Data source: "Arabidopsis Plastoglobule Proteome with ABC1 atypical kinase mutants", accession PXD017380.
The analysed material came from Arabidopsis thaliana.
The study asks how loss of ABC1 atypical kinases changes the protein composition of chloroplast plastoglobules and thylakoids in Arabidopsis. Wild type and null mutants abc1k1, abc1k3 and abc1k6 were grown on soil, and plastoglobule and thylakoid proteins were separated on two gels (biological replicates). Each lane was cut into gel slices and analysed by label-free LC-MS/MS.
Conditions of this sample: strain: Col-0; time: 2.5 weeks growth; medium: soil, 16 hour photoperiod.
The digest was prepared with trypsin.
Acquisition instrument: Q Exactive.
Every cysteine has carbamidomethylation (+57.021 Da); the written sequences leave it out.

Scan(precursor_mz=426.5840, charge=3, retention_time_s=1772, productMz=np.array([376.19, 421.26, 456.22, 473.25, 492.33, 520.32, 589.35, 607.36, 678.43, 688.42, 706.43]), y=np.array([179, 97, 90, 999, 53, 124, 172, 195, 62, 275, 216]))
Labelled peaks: 376.19 = y3 | 421.26 = b4 | 456.22 = y4-NH3 | 473.25 = y4 | 492.33 = a5 | 520.32 = b5 | 589.35 = b6-H2O | 607.36 = b6 | 678.43 = a7 | 688.42 = b7-H2O | 706.43 = b7
Call: GILHVSVVPSNR
Estimated confidence: 0.99
Next best: none
Modified residues: none; Monoisotopic mass: 1276.7252 Da; Intensity explained: 100%; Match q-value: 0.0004; Measured neutral mass: 1276.730 Da; Residues the ladder does not order: G1-H4, S10-R12